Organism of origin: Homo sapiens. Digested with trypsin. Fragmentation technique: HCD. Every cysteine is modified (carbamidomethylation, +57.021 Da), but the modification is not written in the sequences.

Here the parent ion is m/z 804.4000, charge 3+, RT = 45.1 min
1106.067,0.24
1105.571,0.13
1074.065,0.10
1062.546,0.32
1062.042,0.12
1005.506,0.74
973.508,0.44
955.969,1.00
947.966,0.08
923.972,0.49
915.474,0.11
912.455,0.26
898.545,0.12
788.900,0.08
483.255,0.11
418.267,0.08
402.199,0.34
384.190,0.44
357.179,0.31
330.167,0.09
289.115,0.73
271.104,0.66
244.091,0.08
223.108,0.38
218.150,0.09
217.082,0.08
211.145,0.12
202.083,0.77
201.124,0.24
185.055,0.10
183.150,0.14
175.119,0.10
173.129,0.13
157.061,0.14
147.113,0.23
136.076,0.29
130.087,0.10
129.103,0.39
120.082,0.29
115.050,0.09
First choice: SNSLVSTFTM[Oxidation]EKRGFYESLAK
Confidence: 90%
Mods: oxidation on M10 | Molecular formula: C106H167N27O35S | Precursor error: -2.4 ppm | Bond coverage: 8 of 20 | Protein: Pleckstrin homology domain-containing family A member 1 (PLEKHA1, Q9HB21) | Location: 330-350 | Protein's organism: Homo sapiens | Neutral mass: 2410.178 Da | Residues whose order the peaks leave open: S1-N2, T7-E17, S18-L19
Fragment annotation: y(1) (147.113), y(2) (218.150), y(4) (418.267), y(15)²⁺ (912.455), y(16)²⁺ (955.969), y(17)²⁺ (1005.506), y(18)²⁺ (1062.042), y(19)²⁺ (1105.571), b(2) (202.083), b(3) (289.115), b(4) (402.199), y(1)-H2O (129.103), y(1)-NH3 (130.087), y(2)-NH3 (201.124), y(16)-CH4SO²⁺ (923.972), y(17)-CH4SO²⁺ (973.508), b(2)-NH3 (185.055), b(3)-H2O (271.104), b(4)-H2O (384.190), b(5)-H2O (483.255), internal ES (217.082), internal ESL (330.167), imm F (120.082), imm Y (136.076), y(19)²⁺ M+1 (1106.067)